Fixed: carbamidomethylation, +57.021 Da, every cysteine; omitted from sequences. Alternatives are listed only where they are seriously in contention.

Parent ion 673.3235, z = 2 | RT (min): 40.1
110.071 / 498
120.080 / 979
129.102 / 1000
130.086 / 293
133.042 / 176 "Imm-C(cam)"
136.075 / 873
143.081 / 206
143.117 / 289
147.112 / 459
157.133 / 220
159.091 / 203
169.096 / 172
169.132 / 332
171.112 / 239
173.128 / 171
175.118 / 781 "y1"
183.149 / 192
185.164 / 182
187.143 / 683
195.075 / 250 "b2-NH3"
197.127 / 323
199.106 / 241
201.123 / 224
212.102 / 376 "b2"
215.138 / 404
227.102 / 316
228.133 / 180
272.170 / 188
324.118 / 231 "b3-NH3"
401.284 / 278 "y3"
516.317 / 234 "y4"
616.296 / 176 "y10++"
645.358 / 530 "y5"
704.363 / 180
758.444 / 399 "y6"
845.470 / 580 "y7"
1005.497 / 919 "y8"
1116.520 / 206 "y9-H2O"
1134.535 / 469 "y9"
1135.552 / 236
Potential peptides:
* NPECSIEDLIR, probability 99%
Calculated monoisotopic mass: 1344.6344 Da; Mass error: -1.4 ppm; Cleavages seen: 9 of 10; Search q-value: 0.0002; Precursor neutral mass: 1344.632 Da; Order taken from the database: none

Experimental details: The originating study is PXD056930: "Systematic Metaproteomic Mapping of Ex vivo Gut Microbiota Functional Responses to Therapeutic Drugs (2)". Recorded for this sample: organism: human gut metagenome; material: feces (ex vivo cultured gut microbiota). For digestion, trypsin was used. Instrument: Orbitrap Exploris 480; fragmentation: HCD.